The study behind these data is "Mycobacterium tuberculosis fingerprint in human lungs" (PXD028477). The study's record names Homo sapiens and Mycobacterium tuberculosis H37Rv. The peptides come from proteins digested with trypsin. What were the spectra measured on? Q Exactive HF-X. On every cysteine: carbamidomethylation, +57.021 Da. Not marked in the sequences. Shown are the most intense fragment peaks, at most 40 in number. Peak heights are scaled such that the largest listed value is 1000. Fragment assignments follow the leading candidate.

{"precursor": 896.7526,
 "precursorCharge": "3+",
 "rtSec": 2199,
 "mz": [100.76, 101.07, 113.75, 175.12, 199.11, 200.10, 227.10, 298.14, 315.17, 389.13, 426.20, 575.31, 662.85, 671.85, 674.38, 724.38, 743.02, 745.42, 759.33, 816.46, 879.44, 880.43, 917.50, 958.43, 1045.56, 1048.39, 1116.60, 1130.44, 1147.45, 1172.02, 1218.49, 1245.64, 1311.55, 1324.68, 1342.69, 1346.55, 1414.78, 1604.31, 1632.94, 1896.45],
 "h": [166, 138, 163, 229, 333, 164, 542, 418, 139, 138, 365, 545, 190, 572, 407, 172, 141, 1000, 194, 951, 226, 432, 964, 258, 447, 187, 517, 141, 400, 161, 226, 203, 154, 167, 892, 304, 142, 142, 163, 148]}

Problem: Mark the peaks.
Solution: 101.07 immonium Q; 175.12 y1; 199.11 PT internal; 200.10 AQ internal; 227.10 PE internal; 298.14 PEA internal; 389.13 b4; 426.20 AQPE internal; 575.31 y5; 662.85 y13-H2O(2+); 671.85 y13(2+); 674.38 y6; 745.42 y7; 816.46 y8; 917.50 y9; 1045.56 y10; 1048.39 b10; 1116.60 y11; 1130.44 b11-NH3; 1147.45 b11; 1218.49 b12; 1245.64 y12; 1324.68 y13-H2O; 1342.69 y13; 1346.55 b13

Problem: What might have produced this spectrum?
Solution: ADDSPTGEM(+15.99)QVAQPEAQTAAVATVER (confidence 99%)

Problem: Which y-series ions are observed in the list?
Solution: y1, y5, y6, y7, y8, y9, y10, y11, y12 and y13.

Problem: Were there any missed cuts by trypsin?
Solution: No, none.